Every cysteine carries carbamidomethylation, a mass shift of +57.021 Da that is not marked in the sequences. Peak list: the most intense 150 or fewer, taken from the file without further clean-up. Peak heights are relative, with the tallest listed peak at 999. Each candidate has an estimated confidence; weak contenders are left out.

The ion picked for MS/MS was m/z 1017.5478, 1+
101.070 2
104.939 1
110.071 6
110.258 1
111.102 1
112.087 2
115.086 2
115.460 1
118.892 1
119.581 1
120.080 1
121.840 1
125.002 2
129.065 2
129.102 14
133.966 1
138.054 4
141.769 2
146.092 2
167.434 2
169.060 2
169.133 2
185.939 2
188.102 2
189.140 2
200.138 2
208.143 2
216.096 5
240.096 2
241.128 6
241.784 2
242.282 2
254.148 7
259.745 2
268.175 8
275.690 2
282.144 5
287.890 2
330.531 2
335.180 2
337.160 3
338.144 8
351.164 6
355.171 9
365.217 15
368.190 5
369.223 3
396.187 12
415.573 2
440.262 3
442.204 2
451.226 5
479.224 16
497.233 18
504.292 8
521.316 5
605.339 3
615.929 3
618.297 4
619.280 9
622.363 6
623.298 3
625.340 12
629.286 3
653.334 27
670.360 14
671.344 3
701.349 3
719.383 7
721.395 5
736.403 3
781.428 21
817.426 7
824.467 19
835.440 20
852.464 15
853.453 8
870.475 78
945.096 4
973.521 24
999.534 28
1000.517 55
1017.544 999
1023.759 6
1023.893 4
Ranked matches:
1. (pyro)-QGINTRKAF (firm, 99%)
Monoisotopic mass: 1016.5403 Da | Error: +0.2 ppm | Matched intensity: 82% | Backbone bonds with an ion: 7 of 8 | From protein: Actin-binding protein WASF2 (WASF2, Q9Y6W5) | Residues: 92-100 | Neutral mass: 1016.541 Da
Fragment annotation:
Imm-Q 101.070
Imm-R-17 112.087
Imm-F 120.080
b2 169.060
internal NT-28 188.102
internal KA 200.138
internal NT 216.096
a3 254.148
b3 282.144
y3 365.217
a4 368.190
b4 396.187
b5-18 479.224
b5 497.233
y4-17 504.292
y4 521.316
y5-17 605.339
y5 622.363
a6 625.340
b6 653.334
y6-17 719.383
y6 736.403
b7 781.428
a8 824.467
b8-17 835.440
b8 852.464
precursor-18 999.534
precursor-17 1000.517
precursor 1017.544

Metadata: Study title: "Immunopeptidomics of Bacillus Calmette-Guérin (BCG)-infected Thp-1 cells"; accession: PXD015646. Sample details: organism: Homo sapiens infected with Mycobacterium bovis BCG; strain: THP-1; material: macrophage-like cells (PMA-differentiated); treatment: infection with BCG-GFP; extract: HLA class I-bound peptides (W6/32 immunoprecipitation); fraction: pooled even HPLC fractions. Protease: none. The spectra were recorded on Orbitrap Fusion Lumos.